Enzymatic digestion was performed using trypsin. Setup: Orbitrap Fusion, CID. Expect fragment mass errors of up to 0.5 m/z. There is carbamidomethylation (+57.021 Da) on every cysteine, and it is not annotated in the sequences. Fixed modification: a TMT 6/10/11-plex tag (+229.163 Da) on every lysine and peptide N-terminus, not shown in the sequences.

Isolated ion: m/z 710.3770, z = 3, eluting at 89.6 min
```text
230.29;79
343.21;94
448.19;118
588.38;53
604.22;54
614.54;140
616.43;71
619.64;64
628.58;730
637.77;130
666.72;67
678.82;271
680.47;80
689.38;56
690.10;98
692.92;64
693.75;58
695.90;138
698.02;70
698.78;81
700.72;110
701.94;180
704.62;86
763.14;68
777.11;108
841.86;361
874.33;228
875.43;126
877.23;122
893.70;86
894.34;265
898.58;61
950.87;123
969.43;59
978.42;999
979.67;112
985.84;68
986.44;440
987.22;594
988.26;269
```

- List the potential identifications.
  1. LYCMTKPSIEASDR: 99%

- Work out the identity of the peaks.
  343.21: b1; 448.19: y4; 616.43: y9 2+; 628.58: b6 2+; 666.72: y10 2+; 690.10: y6; 704.62: precursor-H2O 3+; 777.11: b9 2+ or y7; 841.86: b10 2+; 874.33: y8; 875.43: y8 13C; 877.23: b11 2+; 894.34: y13 2+; 898.58: b5; 978.42: b13 2+

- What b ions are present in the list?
  b1, b5, b6, b10, b11 and b13.

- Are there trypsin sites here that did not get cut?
  No, none.